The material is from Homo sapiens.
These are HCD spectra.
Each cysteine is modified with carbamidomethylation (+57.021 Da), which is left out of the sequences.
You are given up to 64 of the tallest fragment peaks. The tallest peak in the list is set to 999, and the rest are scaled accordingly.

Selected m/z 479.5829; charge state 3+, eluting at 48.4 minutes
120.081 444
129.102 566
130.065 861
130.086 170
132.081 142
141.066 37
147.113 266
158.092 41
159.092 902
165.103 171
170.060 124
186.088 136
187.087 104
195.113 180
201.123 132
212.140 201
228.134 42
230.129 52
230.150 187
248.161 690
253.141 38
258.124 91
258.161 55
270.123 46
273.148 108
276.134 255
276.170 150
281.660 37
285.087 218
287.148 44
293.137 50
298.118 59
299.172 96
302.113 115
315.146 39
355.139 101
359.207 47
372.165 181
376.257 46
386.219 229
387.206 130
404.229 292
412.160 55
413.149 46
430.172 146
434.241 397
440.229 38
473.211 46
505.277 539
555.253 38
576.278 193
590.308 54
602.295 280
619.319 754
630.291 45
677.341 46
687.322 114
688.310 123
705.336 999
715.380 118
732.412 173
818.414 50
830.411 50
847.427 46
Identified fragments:
y1 147.113
y2 248.161
y3 434.241
y4 505.277
y4²⁺ 253.141
y5 619.319
y7 847.427
b2 276.170
b3 404.229
b4 590.308
b5 705.336
b6 818.414
y1-H2O 129.102
y1-NH3 130.086
y2-H2O 230.150
y5-NH3 602.295
y6-NH3 715.380
y7-NH3 830.411
b2-H2O 258.161
b3-H2O 386.219
b3-NH3 387.206
b4-NH3²⁺ 287.148
b5-H2O 687.322
b5-NH3 688.310
a5 677.341
int(NA-CO) 158.092
int(NA) 186.088
int(LN) 228.134
int(AW-CO) 230.129
int(AW) 258.124
int(FQ) 276.134
int(LNA) 299.172
int(WD) 302.113
int(QW) 315.146
int(NAW) 372.165
int(QWD) 430.172
int(NAWT) 473.211
Imm-F 120.081
Imm-W 159.092
Interpretation: KFQWDLNAWTK 99%
Modified residues: none; Chemical formula: C69H97N17O17; Calculated mass: 1435.7248 Da; Mass error: +1.4 ppm; Matched intensity: 73%; Organism: Homo sapiens; Order taken from the database: K1-F2